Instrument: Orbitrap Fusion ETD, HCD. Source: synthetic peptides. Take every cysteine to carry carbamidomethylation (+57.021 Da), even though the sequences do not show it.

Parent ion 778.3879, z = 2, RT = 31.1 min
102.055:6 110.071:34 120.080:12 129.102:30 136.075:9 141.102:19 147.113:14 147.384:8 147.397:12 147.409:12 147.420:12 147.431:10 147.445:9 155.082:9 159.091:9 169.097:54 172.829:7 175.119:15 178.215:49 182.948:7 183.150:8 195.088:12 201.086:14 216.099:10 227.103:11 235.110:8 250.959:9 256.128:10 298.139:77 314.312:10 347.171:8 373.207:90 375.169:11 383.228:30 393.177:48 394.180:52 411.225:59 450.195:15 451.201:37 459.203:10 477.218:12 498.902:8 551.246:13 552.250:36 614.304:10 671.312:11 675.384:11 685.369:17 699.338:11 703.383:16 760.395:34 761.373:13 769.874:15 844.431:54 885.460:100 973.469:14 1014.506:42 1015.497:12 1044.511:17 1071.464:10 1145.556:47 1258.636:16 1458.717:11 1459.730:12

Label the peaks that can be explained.
147.113 y1 +K, 373.207 y3 +PE, 885.460 y8, 1014.506 y9 +E, 1145.556 y10 +M, 1258.636 y11 +L, 1458.717 y13 +AE, 169.097 b2 +PA, 298.139 b3 +E, 411.225 b4 +L, 671.312 b6 +ME, 129.102 y1-H2O, 141.102 a2, 383.228 a4, 769.874 parent-NH3(2+), 102.055 imm E, 1015.497 y9+i, 1459.730 y13+i

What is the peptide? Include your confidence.
1) PAELMEPSQSLPEK [0.99]